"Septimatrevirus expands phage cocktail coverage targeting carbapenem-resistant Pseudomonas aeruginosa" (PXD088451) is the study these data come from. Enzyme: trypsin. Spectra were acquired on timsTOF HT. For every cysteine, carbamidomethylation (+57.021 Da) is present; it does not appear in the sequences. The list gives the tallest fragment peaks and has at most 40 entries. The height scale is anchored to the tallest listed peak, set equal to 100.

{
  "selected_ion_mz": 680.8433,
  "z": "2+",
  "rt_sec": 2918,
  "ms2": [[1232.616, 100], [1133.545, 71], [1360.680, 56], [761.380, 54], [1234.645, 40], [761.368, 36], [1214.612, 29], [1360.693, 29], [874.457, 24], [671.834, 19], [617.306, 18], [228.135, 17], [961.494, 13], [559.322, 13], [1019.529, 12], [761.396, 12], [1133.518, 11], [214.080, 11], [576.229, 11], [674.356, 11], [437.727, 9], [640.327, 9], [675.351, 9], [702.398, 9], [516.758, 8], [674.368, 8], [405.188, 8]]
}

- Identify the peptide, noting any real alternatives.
  GAVDGSLSDEAALR, probability 99%

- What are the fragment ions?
  y12 = 1232.62, y11 = 1133.55, parent = 1360.68, y7 = 761.38, y12-H2O = 1214.61, y8 = 874.46, parent-H2O 2+ = 671.83, b3 = 228.14, y9 = 961.49, y5 = 559.32, y6 = 674.36

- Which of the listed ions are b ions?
  b3.

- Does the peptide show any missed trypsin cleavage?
  There are none.